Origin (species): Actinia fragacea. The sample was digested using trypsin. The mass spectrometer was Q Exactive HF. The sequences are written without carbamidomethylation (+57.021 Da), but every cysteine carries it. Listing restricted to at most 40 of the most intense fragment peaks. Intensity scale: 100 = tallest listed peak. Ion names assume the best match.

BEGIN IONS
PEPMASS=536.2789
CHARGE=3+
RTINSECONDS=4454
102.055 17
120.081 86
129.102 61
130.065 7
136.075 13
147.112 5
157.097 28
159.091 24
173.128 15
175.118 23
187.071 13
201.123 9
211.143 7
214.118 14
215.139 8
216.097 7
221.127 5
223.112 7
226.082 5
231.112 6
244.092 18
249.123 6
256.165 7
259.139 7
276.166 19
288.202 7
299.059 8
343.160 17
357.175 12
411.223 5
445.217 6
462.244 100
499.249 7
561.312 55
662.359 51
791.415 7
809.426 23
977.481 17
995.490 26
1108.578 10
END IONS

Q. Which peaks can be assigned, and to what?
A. 175.118 y1 +R, 276.166 y2 +T, 462.244 y3 +W, 561.312 y4 +V, 662.359 y5 +T, 809.426 y6 +F, 995.490 y8 +GE, 1108.578 y9 +L, 157.097 b2 +GV, 256.165 b3 +V, 499.249 b5 +NE, 259.139 y2-NH3, 445.217 y3-NH3, 223.112 y3-NH3++, 791.415 y6-H2O, 977.481 y8-H2O, 129.102 a2, 173.128 internal TV-CO, 187.071 internal GE, 201.123 internal TV, 214.118 internal VN, 216.097 internal NE-CO, 221.127 internal FT-CO, 226.082 internal NE-H2O, 231.112 internal FT-H2O, 244.092 internal NE, 249.123 internal FT, 343.160 internal VNE, 357.175 internal NEL, 102.055 immonium E, 120.081 immonium F, 159.091 immonium W

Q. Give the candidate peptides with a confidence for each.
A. GVVNELGEFTVWTR (99%)

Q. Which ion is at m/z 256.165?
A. Assignment for m/z 256.165: b3, i.e. the first 3 residues (GVV), charge 1+.

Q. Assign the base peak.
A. Assignment for m/z 462.244: y3, i.e. the last 3 residues (WTR), charge 1+.

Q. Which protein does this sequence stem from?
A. Filamin-A-like (LOC116305872, A0A6P8IWE9, Actinia tenebrosa), residues 2555 to 2568.